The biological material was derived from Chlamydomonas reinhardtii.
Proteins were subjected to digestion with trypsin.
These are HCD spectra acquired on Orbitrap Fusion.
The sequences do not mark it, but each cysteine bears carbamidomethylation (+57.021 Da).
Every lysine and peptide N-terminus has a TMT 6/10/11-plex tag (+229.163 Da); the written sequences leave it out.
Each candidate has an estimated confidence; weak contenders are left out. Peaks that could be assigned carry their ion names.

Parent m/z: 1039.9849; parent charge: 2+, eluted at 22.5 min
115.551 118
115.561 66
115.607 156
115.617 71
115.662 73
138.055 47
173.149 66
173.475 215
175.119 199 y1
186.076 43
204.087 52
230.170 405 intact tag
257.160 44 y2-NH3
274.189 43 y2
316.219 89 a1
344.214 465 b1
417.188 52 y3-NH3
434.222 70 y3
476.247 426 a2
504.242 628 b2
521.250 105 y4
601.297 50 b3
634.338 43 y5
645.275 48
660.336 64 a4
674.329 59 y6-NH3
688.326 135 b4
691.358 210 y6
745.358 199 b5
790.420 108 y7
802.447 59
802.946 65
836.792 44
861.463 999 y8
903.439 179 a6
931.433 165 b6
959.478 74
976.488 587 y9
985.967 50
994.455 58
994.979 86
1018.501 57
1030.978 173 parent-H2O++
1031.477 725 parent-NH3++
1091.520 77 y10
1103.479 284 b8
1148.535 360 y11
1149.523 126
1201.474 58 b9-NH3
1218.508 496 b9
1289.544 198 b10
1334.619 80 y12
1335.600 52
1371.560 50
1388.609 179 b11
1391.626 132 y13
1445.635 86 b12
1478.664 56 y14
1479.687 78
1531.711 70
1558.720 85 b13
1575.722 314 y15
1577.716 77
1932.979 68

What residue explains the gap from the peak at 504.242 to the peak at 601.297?
Gap of 97.055 observed, consistent with residue mass 97.053 for proline (P).

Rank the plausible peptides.
1) NCPSGWGDDAVGLSCVR 99%